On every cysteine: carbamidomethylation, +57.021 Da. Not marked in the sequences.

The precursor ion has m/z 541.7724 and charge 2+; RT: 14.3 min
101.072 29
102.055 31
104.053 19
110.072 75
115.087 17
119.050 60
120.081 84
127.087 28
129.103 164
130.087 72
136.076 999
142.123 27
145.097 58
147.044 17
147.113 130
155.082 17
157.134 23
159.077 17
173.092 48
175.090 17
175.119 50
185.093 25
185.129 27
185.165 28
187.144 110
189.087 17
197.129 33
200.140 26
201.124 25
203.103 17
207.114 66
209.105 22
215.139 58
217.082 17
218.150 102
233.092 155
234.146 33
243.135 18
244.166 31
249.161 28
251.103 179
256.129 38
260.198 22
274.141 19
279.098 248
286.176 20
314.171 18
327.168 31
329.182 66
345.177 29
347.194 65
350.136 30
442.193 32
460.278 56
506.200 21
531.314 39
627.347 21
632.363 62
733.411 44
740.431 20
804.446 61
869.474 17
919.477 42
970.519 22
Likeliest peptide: YDATTAIEAK 0.99
Mods: none
Molecular formula: C47H75N11O18
Monoisotopic mass: 1081.5292 Da
Explained intensity: 71%
Cleavages seen: 9 of 9
Observed mass: 1081.530 Da
Order not fixed by the main ion series: none
Peak identities:
imm E 102.055
y1-18 129.103
y1-17 130.087
imm Y 136.076
int. AT-28 145.097
y1 147.113
int. AT-18 155.082
int. AI-28 157.134
int. AT 173.092
int. TT-18 185.093
int. AI 185.129
y2-18 200.140
y2-17 201.124
int. TT 203.103
int. IE-28 215.139
y2 218.150
int. IE 243.135
a2 251.103
int. ATT-18 256.129
int. ATT 274.141
b2 279.098
int. TAI 286.176
int. AIE 314.171
y3-18 329.182
int. ATTA 345.177
y3 347.194
b3 350.136
y4 460.278
y5 531.314
y6 632.363
y7 733.411
y8 804.446
y9 919.477

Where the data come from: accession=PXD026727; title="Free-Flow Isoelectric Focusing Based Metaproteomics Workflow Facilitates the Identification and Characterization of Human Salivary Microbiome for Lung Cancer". Proteolysis was carried out with trypsin. Run on Q Exactive Plus, fragmented with HCD.